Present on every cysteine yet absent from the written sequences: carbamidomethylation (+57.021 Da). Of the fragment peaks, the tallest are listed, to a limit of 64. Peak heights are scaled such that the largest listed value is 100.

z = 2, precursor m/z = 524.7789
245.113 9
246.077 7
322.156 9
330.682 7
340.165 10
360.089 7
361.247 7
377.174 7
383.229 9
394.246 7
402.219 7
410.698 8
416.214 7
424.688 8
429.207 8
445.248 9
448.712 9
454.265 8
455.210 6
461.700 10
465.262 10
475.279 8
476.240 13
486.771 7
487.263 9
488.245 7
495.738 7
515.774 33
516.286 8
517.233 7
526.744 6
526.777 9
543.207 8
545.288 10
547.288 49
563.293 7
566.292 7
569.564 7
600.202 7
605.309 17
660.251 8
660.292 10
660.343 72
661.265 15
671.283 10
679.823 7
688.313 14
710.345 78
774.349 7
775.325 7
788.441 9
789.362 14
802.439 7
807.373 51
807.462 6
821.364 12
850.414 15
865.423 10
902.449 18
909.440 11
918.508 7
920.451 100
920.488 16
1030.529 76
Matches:
  KLSDEDLTK (confidence 98%)
Formula: C44H77N11O18
Mass error: -1.5 ppm
Cleavages seen: 5 of 8
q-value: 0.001
Protein's organism: Caulobacter vibrioides
Precursor neutral mass: 1047.543 Da
Annotation: 920.451 [y8], 807.373 [y7], 515.774 [precursor-H2O^2], 902.449 [b8], 605.309 [y5], 688.313 [b6], 789.362 [y7-H2O], 671.283 [b6-NH3], 361.247 [y3]

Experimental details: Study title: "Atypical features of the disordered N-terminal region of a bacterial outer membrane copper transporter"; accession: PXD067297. Organism: Caulobacter vibrioides NA1000. Conditions of this sample: strain: NA1000; medium: PYE. The peptides result from digestion with trypsin. For these measurements the instrument was timsTOF Pro.